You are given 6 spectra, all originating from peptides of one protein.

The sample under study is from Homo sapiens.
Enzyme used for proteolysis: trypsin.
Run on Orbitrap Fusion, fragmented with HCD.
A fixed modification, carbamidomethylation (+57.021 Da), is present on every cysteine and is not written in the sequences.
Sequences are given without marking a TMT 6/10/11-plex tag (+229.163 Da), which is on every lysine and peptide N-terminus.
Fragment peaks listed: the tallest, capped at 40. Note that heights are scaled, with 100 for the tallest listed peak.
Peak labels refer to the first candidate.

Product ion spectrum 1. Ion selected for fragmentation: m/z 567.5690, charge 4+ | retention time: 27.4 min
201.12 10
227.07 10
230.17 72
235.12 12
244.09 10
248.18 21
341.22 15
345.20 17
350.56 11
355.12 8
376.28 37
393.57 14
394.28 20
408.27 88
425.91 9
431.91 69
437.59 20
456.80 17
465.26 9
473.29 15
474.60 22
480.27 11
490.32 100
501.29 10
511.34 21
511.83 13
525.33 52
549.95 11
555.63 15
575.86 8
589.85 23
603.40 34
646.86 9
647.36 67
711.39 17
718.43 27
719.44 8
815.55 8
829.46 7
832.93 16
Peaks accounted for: 490.32 [y2], 408.27 [b3^2], 230.17 [cleaved tag], 431.91 [b7^3], 647.36 [b7^2], 525.33 [b5^2], 376.28 [y1], 603.40 [y3], 718.43 [y4], 589.85 [b6^2], 474.60 [b8^3], 711.39 [b8^2], 456.80 [b4^2], 345.20 [b1], 832.93 [b10^2], 473.29 [y2-NH3], 555.63 [b10^3], 393.57 [b6^3], 235.12 [int PH], 350.56 [b5^3], 244.09 [int DQ], 829.46 [y5-NH3]
ID: DLKPHEDQQDINK (prob. 0.99)

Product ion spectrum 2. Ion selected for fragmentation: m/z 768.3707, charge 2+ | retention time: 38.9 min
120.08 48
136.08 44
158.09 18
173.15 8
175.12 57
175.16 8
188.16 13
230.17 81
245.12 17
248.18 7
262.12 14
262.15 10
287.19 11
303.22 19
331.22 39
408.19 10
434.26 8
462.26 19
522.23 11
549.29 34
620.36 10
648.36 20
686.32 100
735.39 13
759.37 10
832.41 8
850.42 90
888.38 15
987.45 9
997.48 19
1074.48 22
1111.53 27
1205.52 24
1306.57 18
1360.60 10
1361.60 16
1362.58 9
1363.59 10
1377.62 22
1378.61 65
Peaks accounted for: 686.32 [y5], 850.42 [b6], 230.17 [cleaved tag], 175.12 [y1], 120.08 [imm. F], 136.08 [imm. Y], 331.22 [b1], 549.29 [b3], 1111.53 [b8], 1205.52 [y10], 1074.48 [y9], 648.36 [b4], 303.22 [a1], 997.48 [b7], 462.26 [b2], 158.09 [y1-NH3], 245.12 [y2-NH3], 888.38 [y7], 262.12 [int FN], 735.39 [b5], 522.23 [y4-NH3], 759.37 [prec-H2O^2], 262.15 [y2], 620.36 [a4], 408.19 [y3-NH3], 987.45 [y8], 832.41 [b6-H2O], 434.26 [a2]
ID: TMSVSDFNYSR (prob. 0.99)

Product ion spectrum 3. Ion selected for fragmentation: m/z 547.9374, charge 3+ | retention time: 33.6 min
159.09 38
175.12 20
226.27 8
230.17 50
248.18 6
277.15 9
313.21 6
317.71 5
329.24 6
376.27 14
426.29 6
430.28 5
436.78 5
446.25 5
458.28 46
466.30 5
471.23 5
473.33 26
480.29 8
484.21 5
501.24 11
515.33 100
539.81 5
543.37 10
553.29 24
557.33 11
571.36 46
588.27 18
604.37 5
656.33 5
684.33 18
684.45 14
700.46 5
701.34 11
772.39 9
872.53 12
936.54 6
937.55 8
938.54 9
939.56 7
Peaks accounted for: 230.17 [cleaved tag], 159.09 [imm. W], 553.29 [b3], 175.12 [y1], 684.33 [b4], 588.27 [y5], 501.24 [y4], 277.15 [b3^2], 772.39 [y7], 484.21 [y4-NH3], 471.23 [b6^2]
ID: HGEMWAISPNDR (prob. 0.99)

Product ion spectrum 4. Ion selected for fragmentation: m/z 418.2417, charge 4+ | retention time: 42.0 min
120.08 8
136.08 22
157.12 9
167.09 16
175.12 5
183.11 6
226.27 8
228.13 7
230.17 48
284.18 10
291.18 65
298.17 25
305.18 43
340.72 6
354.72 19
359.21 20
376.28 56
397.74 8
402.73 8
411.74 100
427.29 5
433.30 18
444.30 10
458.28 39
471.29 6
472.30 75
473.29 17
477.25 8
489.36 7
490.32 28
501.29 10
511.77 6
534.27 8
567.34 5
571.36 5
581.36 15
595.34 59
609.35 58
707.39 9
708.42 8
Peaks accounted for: 411.74 [b5^2], 595.34 [b3], 376.28 [y1], 230.17 [cleaved tag], 458.28 [b2], 490.32 [y2], 298.17 [b3^2], 354.72 [b4^2], 473.29 [y2-NH3], 477.25 [b6^2], 534.27 [b7^2], 402.73 [b5-H2O^2], 708.42 [b4], 228.13 [int IN], 567.34 [a3]
ID: LDHINMNLNK (prob. 0.99)

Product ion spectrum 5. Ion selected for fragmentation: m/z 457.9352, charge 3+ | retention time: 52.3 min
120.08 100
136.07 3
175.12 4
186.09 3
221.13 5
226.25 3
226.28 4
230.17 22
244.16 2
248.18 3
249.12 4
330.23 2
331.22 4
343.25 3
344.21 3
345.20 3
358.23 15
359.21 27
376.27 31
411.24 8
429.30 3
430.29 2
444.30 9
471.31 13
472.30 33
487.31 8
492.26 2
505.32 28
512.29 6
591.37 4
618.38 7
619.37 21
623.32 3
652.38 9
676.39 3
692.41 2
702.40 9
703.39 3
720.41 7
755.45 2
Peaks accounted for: 120.08 [imm. F], 472.30 [b2], 376.27 [y1], 505.32 [y2], 359.21 [b1], 230.17 [cleaved tag], 619.37 [b3], 652.38 [y3], 444.30 [a2], 702.40 [b4-H2O], 487.31 [y2-H2O], 720.41 [b4], 221.13 [int FT-CO], 591.37 [a3], 331.22 [a1], 249.12 [int FT], 692.41 [a4], 244.16 [y2-H2O^2]
ID: EIFTFEK (prob. 0.99)

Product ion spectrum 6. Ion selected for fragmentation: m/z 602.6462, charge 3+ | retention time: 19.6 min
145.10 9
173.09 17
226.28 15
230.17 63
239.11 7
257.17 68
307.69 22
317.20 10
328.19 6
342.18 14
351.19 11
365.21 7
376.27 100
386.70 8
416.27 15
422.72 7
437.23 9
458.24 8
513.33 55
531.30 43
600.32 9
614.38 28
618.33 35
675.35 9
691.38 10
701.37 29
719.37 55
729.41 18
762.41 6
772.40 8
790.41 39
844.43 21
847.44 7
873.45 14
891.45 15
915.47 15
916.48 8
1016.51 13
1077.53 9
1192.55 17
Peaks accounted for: 376.27 [y1], 257.17 [y2^2], 230.17 [cleaved tag], 719.37 [b5], 513.33 [y2], 531.30 [b3], 790.41 [b6], 618.33 [b4], 701.37 [b5-H2O], 614.38 [y3], 307.69 [y3^2], 844.43 [y5], 729.41 [y4], 1192.55 [b10], 173.09 [int TA], 915.47 [y6], 891.45 [b7], 416.27 [b2], 873.45 [b7-H2O], 1016.51 [y7], 317.20 [b1], 691.38 [a5], 600.32 [b4-H2O], 1077.53 [b9], 145.10 [int TA-CO], 772.40 [b6-H2O], 458.24 [y6^2], 365.21 [y4^2], 239.11 [int TH], 422.72 [y5^2], 762.41 [a6]
ID: SVDSTATADDTHK (prob. 0.99)

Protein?
Erbin (ERBIN, Q96RT1).

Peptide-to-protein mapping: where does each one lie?
EIFTFEK (40-46), DLKPHEDQQDINK (517-529), SVDSTATADDTHK (747-759), LDHINMNLNK (760-769), HGEMWAISPNDR (1053-1064), TMSVSDFNYSR (1156-1166).

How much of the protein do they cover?
That is 66 of 1412 residues, so 5%.